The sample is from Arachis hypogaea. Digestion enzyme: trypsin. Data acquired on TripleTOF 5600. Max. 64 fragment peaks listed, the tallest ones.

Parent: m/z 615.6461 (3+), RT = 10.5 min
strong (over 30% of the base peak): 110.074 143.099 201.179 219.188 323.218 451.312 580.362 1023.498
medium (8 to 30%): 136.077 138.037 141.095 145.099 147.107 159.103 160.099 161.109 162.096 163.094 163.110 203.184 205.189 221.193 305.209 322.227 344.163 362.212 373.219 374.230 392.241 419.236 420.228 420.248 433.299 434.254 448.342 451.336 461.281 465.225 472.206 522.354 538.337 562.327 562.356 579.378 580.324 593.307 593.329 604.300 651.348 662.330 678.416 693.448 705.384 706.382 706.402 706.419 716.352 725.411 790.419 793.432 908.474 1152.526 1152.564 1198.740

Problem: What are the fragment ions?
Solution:
305.209 → tag ion
392.241 → b(1)
451.312 → y(1)
461.281 → b(2)-H2O
562.356 → y(2)-H2O
580.362 → y(2)
593.329 → b(4)
678.416 → a(5)
693.448 → y(3)
706.402 → b(5)
793.432 → b(6)
908.474 → b(7)
1023.498 → b(8)
1152.526 → b(9)

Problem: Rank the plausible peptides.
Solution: [+304.2054]-SSGGLSDDEIEK[+304.2054]
Estimated confidence: very strong, 99%
Next best: none close

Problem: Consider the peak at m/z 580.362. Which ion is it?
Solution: The ion observed at m/z 580.362 is y(2). It represents the last 2 residues (EK), charge 1+.

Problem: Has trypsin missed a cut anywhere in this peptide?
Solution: Zero.